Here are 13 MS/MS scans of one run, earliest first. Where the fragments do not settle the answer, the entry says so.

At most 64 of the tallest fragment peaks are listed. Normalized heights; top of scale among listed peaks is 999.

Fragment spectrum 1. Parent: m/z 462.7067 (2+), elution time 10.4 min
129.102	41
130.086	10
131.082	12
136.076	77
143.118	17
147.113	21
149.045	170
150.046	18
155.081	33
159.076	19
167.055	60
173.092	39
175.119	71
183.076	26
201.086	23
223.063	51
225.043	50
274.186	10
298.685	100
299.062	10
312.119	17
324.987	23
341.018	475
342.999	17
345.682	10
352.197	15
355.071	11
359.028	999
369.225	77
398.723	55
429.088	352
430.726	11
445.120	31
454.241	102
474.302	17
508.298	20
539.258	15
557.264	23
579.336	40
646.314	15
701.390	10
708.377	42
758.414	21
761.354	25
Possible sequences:
* YDENEVR (very likely, 90%)
Chemical formula: C38H57N11O16
Theoretical neutral mass: 923.3985 Da
Error: +0.4 ppm
Backbone bonds with an ion: 4 of 6
Annotation: 136.076 (Imm-Y), 175.119 (y1+), 274.186 (y2+), 646.314 (y5+), 761.354 (y6+)

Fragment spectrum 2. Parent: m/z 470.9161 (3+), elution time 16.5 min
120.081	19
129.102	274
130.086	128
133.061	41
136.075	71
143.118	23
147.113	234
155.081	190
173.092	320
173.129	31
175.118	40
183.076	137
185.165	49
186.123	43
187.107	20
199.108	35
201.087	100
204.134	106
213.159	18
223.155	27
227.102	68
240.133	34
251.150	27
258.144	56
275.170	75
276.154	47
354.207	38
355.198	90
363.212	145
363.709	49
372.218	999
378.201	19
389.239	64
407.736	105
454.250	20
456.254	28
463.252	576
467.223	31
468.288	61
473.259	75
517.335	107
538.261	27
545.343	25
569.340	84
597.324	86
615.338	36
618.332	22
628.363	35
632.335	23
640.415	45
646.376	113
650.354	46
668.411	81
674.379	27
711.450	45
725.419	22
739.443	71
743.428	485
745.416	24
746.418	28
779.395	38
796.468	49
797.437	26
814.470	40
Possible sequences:
* HITDAQAEELRK (very likely, 90%)
Chemical formula: C59H99N19O21
Theoretical neutral mass: 1409.7263 Da
Error: +0.1 ppm
Backbone bonds with an ion: 7 of 11
Annotation: 129.102 (y1-H2O+), 130.086 (y1-NH3+), 147.113 (y1+), 223.155 (a2+), 251.150 (b2+), 467.223 (b4+), 538.261 (b5+), 545.343 (y4+), 674.379 (y5+), 745.416 (y6+)

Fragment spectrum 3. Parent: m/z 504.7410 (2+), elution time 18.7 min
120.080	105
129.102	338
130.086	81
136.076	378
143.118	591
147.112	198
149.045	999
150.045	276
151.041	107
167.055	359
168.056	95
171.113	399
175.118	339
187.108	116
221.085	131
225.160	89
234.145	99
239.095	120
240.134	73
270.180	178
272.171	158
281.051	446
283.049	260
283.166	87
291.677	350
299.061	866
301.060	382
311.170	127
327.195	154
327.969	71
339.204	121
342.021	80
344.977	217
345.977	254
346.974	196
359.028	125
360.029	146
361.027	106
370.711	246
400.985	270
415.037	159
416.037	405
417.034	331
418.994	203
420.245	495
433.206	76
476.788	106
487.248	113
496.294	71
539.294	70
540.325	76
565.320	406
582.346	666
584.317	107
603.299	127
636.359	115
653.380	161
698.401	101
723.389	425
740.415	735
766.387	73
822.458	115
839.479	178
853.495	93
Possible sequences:
* QNYGIEER (very likely, 90%)
Chemical formula: C42H65N13O16
Theoretical neutral mass: 1007.4672 Da
Error: +0.2 ppm
Backbone bonds with an ion: 4 of 7
Annotation: 136.076 (Imm-Y), 175.118 (y1+), 433.206 (y3+), 603.299 (y5+), 766.387 (y6+)
Probably mixed in: GLVSAPGRPR (2+), giving 171.113 (b2+), 270.180 (b3+), 272.171 (y2+), 582.346 (y5+), 653.380 (y6+), 740.415 (y7+), 839.479 (y8+)

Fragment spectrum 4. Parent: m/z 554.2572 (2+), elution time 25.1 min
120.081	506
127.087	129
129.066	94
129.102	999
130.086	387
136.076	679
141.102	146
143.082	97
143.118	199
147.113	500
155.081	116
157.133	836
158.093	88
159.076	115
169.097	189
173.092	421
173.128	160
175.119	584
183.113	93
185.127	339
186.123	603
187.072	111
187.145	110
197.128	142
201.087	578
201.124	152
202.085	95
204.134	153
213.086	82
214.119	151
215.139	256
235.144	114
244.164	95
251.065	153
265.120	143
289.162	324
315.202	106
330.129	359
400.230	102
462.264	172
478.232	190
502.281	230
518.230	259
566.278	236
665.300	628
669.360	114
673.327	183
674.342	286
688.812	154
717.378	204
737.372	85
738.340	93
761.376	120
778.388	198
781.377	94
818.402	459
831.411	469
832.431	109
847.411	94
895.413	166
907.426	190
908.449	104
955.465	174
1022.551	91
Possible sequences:
* AEEIFGGDNR (near certain, 99%)
Chemical formula: C46H70N14O18
Theoretical neutral mass: 1106.4993 Da
Error: +0.5 ppm
Backbone bonds with an ion: 6 of 9
Annotation: 120.081 (Imm-F), 158.093 (y1-NH3+), 173.092 (a2+), 175.119 (y1+), 201.087 (b2+), 289.162 (y2+), 330.129 (b3+), 518.230 (y5+), 665.300 (y6+), 778.388 (y7+), 907.426 (y8+)
Probably mixed in: AIVYEEHGSPDSVTR (3+), giving 185.127 (b2+), 462.264 (y4+), 674.342 (y6+), 761.376 (y7+), 818.402 (y8+), 955.465 (y9+)

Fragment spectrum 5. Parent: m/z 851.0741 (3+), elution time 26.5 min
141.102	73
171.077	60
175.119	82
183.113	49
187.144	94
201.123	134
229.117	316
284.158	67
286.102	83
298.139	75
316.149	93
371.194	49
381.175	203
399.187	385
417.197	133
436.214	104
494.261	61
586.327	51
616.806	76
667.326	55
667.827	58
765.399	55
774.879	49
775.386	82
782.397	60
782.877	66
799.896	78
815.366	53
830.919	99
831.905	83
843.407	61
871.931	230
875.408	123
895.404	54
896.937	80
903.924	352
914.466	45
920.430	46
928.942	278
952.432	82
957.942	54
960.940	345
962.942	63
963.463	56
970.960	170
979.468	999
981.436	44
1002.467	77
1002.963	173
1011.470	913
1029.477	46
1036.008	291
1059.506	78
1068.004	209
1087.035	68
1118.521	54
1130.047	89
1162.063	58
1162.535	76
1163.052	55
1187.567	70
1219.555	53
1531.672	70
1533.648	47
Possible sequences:
* LDSTITNGSNNTTGPM[Oxidation]RPIESSSR (near certain, 99%)
Chemical formula: C101H171N33O42S
Theoretical neutral mass: 2550.1980 Da
Error: +1.0 ppm
Backbone bonds with an ion: 15 of 23
Annotation: 175.119 (y1+), 201.123 (a2+), 229.117 (b2+), 298.139 (b3-H2O+), 316.149 (b3+), 399.187 (b4-H2O+), 417.197 (b4+), 436.214 (y4+), 616.806 (y11++), 667.326 (y12++), 667.827 (y12++ isotope), 774.879 (y14++), 775.386 (y7+), 799.896 (y15-CH4SO++), 831.905 (y15++), 843.407 (y16-CH4SO++), 875.408 (y16++), 895.404 (y17-NH3++), 903.924 (y17++), 914.466 (y8-NH3+), 928.942 (b18-NH3++), 952.432 (y18-NH3++), 960.940 (y18++), 979.468 (y19-CH4SO++), 1002.467 (y19-H2O++), 1002.963 (y19-NH3++), 1011.470 (y19++), 1036.008 (y20-CH4SO++), 1059.506 (y20-NH3++), 1068.004 (y20++), 1118.521 (y21++), 1130.047 (y22-CH4SO++), 1162.063 (y22++), 1187.567 (y23-CH4SO++), 1219.555 (y23++)

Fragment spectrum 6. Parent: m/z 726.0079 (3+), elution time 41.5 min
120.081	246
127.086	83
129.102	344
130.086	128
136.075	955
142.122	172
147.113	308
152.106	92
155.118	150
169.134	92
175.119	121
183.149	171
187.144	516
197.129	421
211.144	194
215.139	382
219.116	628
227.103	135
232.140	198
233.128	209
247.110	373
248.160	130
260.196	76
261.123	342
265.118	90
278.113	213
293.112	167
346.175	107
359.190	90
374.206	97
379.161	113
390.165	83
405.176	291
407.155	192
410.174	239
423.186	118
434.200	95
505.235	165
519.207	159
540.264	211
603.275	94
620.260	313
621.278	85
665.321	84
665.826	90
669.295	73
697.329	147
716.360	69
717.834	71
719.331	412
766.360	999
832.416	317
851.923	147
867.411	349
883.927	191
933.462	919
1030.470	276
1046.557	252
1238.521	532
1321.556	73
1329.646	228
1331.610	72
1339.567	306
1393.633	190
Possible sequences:
* M[Oxidation]VYPYLPEEM[Oxidation]RNPETFK (very likely, 90%)
Chemical formula: C98H146N22O30S2
Theoretical neutral mass: 2175.0017 Da
Error: +0.1 ppm
Backbone bonds with an ion: 4 of 16
Annotation: 120.081 (Imm-F), 129.102 (y1-H2O+), 130.086 (y1-NH3+), 136.075 (Imm-Y), 147.113 (y1+), 219.116 (a2+), 247.110 (b2+), 346.175 (b3-CH4SO+), 374.206 (PYL internal), 410.174 (b3+), 665.321 (y11-CH4SO++), 665.826 (y11-CH4SO++ isotope), 697.329 (y11++), 851.923 (y14-CH4SO++), 883.927 (y14++), 1329.646 (y11-CH4SO+), 1393.633 (y11+)

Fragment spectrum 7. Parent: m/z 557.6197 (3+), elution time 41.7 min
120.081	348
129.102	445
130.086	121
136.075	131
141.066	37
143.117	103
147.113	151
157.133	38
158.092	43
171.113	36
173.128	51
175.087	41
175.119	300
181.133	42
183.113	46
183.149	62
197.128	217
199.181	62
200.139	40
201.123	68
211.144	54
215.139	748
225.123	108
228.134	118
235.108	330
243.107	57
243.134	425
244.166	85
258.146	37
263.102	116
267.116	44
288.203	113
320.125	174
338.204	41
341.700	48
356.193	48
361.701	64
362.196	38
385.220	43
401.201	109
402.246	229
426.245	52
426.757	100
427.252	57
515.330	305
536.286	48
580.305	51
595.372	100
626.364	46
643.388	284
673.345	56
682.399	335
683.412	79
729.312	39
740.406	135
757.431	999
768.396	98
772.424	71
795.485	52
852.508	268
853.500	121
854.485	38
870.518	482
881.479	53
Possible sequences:
* M[Oxidation]FIESFKVESPNVK (toss-up, 60%)
* ASNKSSGIEGNLQHTK (long shot, 5%)
Another sequence also explains some of the peaks.
Annotation, taking the likeliest candidate: 120.081 (Imm-F), 129.102 (y1-H2O+), 130.086 (y1-NH3+), 147.113 (y1+), 267.116 (a2+), 536.286 (precursor-CH4SO+++), 673.345 (y6+), 772.424 (y7+)
Probably mixed in: ELINQLNIR (2+), giving 175.119 (y1+), 243.134 (b2+), 288.203 (y2+), 402.246 (y3+), 515.330 (y4+), 643.388 (y5+), 757.431 (y6+), 870.518 (y7+)

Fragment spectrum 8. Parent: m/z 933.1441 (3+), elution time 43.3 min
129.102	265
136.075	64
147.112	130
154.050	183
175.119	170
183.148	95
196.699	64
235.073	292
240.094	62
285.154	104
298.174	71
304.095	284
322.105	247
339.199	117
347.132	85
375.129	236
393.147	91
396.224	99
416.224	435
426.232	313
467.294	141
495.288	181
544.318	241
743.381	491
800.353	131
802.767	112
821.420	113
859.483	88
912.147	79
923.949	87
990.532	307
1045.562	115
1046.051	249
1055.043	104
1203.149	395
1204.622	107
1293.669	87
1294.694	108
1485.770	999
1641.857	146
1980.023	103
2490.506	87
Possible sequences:
* SM[Oxidation]SAPSLQPLQGVPSGGLQSSEVKPSGR (very likely, 90%)
Chemical formula: C117H197N35O42S
Theoretical neutral mass: 2796.4076 Da
Error: +1.0 ppm
Backbone bonds with an ion: 9 of 27
Annotation: 175.119 (y1+), 235.073 (b2+), 285.154 (QGV internal), 298.174 (PSL internal), 304.095 (b3-H2O+), 322.105 (b3+), 339.199 (LQP internal), 375.129 (b4-H2O+), 393.147 (b4+), 396.224 (PLQG internal), 416.224 (y4+), 426.232 (PSLQ internal), 495.288 (PLQGV internal), 544.318 (y5+), 743.381 (y15++), 800.353 (b8-H2O+), 821.420 (y17++), 990.532 (y20++), 1045.562 (y21-H2O++), 1046.051 (y21-NH3++), 1203.149 (y24++), 1485.770 (y15+), 1641.857 (y17+), 1980.023 (y20+)

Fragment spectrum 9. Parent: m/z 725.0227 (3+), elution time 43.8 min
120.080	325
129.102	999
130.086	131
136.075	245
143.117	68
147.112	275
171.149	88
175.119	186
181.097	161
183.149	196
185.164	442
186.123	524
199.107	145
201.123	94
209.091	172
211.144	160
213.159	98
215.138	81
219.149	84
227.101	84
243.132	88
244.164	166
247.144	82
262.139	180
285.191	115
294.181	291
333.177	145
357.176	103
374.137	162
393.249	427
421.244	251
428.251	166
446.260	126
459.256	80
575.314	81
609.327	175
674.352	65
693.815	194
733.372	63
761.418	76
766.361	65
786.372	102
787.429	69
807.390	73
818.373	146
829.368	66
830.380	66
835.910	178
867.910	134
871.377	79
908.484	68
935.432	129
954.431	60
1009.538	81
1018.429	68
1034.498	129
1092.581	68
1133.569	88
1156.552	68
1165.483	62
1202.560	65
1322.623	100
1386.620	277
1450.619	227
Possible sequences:
* EPLVVGKPSTFM[Oxidation]M[Oxidation]DYLADK (near certain, 99%)
Chemical formula: C97H153N21O31S2
Theoretical neutral mass: 2172.0483 Da
Error: -0.9 ppm
Backbone bonds with an ion: 12 of 18
Annotation: 120.080 (Imm-F), 129.102 (y1-H2O+), 130.086 (y1-NH3+), 136.075 (Imm-Y), 147.112 (y1+), 199.107 (a2+), 209.091 (b2-H2O+), 227.101 (b2+), 262.139 (y2+), 285.191 (VGK internal), 333.177 (y3+), 421.244 (b4-H2O+), 428.251 (y4-H2O+), 446.260 (y4+), 609.327 (y5+), 786.372 (y14-CH4SO++), 807.390 (y7-CH4SO+), 818.373 (y14++), 835.910 (y15-CH4SO++), 867.910 (y15++), 871.377 (y7+), 1018.429 (y8+), 1165.483 (y9+), 1386.620 (y12-CH4SO+), 1450.619 (y12+)

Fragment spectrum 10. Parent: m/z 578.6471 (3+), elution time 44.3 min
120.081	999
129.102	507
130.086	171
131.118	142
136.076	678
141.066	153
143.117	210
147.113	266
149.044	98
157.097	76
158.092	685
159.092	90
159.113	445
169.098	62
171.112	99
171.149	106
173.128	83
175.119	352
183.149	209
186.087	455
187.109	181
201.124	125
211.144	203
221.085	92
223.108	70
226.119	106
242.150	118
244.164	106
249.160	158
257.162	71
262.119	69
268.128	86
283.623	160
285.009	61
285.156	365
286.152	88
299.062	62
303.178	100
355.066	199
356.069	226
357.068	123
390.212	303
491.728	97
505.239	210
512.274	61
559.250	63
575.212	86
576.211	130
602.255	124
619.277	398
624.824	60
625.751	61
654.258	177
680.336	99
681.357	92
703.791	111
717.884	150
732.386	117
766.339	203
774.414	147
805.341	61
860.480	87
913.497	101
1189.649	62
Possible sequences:
* SVLSSASELKLEDISR (very likely, 90%)
Chemical formula: C73H128N20O28
Theoretical neutral mass: 1732.9207 Da
Error: -0.7 ppm
Backbone bonds with an ion: 6 of 15
Annotation: 158.092 (y1-NH3+), 159.113 (a2+), 169.098 (b2-H2O+), 175.119 (y1+), 187.109 (b2+), 717.884 (y13++), 732.386 (y6+), 774.414 (y14++), 860.480 (y7+), 1189.649 (y10+)

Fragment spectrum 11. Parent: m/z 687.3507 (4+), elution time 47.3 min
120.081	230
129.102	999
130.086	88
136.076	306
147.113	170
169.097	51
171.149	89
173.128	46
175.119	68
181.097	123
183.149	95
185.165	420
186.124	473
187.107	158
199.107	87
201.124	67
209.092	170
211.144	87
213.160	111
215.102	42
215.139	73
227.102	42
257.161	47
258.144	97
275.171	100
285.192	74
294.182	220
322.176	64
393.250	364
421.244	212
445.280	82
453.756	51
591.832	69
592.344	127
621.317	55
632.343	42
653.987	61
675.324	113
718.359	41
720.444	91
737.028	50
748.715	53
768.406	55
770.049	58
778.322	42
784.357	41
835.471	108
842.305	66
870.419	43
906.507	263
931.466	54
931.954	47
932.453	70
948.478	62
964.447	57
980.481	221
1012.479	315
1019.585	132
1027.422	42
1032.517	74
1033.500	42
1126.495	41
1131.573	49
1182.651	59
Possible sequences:
* EPLVVGKPSTFM[Oxidation]M[Oxidation]DYLADKFGIQK (near certain, 99%)
Chemical formula: C125H196N28O37S2
Theoretical neutral mass: 2745.3758 Da
Error: -0.8 ppm
Backbone bonds with an ion: 13 of 23
Annotation: 120.081 (Imm-F), 129.102 (y1-H2O+), 130.086 (y1-NH3+), 136.076 (Imm-Y), 147.113 (y1+), 199.107 (a2+), 209.092 (b2-H2O+), 227.102 (b2+), 257.161 (y2-H2O+), 258.144 (y2-NH3+), 275.171 (y2+), 285.192 (VGK internal), 322.176 (b3-H2O+), 421.244 (b4-H2O+), 445.280 (y4+), 453.756 (y8++), 591.832 (y10++), 592.344 (y5+), 675.324 (y17+++), 720.444 (y6+), 737.028 (y19+++), 770.049 (y20+++), 835.471 (y7+), 906.507 (y8+), 980.481 (y17-CH4SO++), 1012.479 (y17++), 1019.585 (y9+), 1182.651 (y10+)

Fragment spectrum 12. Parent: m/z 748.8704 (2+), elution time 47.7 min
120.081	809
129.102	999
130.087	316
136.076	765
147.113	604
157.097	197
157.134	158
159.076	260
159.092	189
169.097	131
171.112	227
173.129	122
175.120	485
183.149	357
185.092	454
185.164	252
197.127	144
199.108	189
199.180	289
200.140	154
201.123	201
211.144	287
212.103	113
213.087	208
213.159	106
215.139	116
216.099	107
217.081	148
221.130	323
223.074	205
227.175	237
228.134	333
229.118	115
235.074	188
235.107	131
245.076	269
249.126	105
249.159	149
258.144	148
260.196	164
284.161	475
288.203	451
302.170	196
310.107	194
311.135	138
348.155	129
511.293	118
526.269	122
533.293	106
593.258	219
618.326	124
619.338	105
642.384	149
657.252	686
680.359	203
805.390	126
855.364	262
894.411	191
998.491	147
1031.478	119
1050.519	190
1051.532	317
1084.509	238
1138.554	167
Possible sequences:
* TTVINLPTPSYSM[Oxidation]G (very likely, 90%)
Chemical formula: C65H105N15O23S
Theoretical neutral mass: 1495.7228 Da
Error: +2.3 ppm
Backbone bonds with an ion: 5 of 13
Annotation: 136.076 (Imm-Y), 159.076 (y2-CH4SO+), 185.092 (b2-H2O+), 223.074 (y2+), 284.161 (b3-H2O+), 302.170 (b3+), 310.107 (y3+), 348.155 (PSY internal), 511.293 (b5-H2O+), 593.258 (y6-CH4SO+), 642.384 (b6+), 657.252 (y6+), 855.364 (y8+)

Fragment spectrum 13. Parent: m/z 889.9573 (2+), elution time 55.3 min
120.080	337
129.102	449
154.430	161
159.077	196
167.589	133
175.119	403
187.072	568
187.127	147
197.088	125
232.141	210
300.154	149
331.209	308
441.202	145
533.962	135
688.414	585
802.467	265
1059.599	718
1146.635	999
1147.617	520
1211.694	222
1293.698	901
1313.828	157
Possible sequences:
* GEEGLFSGLSNPFIVGR (likely, 70%)
* GEEGLFSGLSNPFLVGR (long shot, 30%)
I/L variants: identical fragment masses.
Annotation, taking the likeliest candidate: 120.080 (Imm-F), 159.077 (a2+), 175.119 (y1+), 187.072 (b2+), 232.141 (y2+), 300.154 (EGL internal), 331.209 (y3+), 688.414 (y6+), 802.467 (y7+), 1059.599 (y10+), 1146.635 (y11+), 1293.698 (y12+)

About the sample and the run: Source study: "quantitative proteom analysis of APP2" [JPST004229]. organism=Arabidopsis thaliana. The digestion used trypsin. The instrument was Orbitrap Exploris 480, and the fragmentation method was HCD.